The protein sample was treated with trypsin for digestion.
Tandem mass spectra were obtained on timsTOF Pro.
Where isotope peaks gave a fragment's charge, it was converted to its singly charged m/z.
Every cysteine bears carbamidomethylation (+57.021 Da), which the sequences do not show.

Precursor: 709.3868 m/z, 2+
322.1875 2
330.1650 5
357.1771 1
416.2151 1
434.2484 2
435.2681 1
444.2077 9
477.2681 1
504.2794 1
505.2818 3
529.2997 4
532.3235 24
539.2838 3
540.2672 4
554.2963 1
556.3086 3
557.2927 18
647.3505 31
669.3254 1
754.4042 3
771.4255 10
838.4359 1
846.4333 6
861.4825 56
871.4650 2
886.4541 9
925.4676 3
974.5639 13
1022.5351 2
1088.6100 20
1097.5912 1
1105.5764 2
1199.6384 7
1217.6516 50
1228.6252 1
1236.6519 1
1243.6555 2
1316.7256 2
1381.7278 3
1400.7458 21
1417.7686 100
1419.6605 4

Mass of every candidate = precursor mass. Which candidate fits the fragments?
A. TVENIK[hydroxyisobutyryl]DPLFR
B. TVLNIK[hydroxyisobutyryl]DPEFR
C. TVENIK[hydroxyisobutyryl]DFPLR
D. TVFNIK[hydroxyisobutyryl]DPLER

A, that is, TVENIK[hydroxyisobutyryl]DPLFR. b and y ions matched in the spectrum: 15 for A, 4 for B, 13 for C and 3 for D.

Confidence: strong, 90%
Assignments: 322.1875 is y2 +FR | 435.2681 is y3 +L | 532.3235 is y4 +P | 647.3505 is y5 +D | 861.4825 is y6 +K[hydroxyisobutyryl] | 974.5639 is y7 +I | 1088.6100 is y8 +N | 1217.6516 is y9 +E | 1316.7256 is y10 +V | 330.1650 is b3 +TVE | 444.2077 is b4 +N | 557.2927 is b5 +I | 771.4255 is b6 +K[hydroxyisobutyryl] | 886.4541 is b7 +D | 1243.6555 is b10 +PLF | 1199.6384 is y9-18 | 539.2838 is b5-18 | 540.2672 is b5-17 | 754.4042 is b6-17 | 416.2151 is a4 | 529.2997 is a5 | 1417.7686 is parent | 357.1771 is ENI internal